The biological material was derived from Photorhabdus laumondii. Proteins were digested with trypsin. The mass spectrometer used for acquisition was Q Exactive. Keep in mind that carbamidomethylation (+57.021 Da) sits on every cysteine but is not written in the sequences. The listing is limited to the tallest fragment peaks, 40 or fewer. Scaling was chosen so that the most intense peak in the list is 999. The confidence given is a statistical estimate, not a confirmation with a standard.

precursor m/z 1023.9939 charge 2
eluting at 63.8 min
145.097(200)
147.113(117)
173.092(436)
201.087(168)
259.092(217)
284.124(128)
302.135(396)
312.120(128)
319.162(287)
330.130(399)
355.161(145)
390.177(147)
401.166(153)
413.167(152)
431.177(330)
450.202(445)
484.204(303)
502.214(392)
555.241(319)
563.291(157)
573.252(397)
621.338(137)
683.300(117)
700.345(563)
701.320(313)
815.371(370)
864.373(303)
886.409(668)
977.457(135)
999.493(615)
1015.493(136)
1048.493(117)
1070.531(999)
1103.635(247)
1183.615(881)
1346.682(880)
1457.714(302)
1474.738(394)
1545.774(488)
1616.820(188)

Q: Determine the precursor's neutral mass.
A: From (m/z − 1.00728) × 2 we get 2045.973 Da.

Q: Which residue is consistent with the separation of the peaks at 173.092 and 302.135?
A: Peak-to-peak difference 129.043; matches glutamate (E), residue mass 129.043.

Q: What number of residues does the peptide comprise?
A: A total of 19 residues.

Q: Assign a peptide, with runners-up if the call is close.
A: TAEEAAQYLALADHIMGDK (0.99)

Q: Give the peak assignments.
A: y1 +K 147.113, y3 +GD 319.162, y4 +M 450.202, y5 +I 563.291, y6 +H 700.345, y7 +D 815.371, y8 +A 886.409, y9 +L 999.493, y10 +A 1070.531, y11 +L 1183.615, y12 +Y 1346.682, y13 +Q 1474.738, y14 +A 1545.774, y15 +A 1616.820, b2 +TA 173.092, b3 +E 302.135, b4 +E 431.177, b5 +A 502.214, b6 +A 573.252, b8 +QY 864.373, b9 +L 977.457, b10 +A 1048.493, y13-NH3 1457.714, b3-H2O 284.124, b4-H2O 413.167, b5-H2O 484.204, b6-H2O 555.241, b7-H2O 683.300, a2 145.097, internal AE 201.087, internal EE 259.092, internal AEE-H2O 312.120, internal AEE 330.130, internal AEEA 401.166

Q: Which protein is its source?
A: Deoxyribose-phosphate aldolase (deoC, Q7N932), residues 208 to 226.

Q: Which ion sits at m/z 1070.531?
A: At m/z 1070.531: y10, corresponding to the last 10 residues (ALADHIMGDK), charge 1+.

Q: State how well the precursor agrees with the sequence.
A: Referenced to the computed m/z of 1023.9937, the error is +0.2 ppm.

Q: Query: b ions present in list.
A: b2, b3, b4, b5, b6, b8, b9 and b10.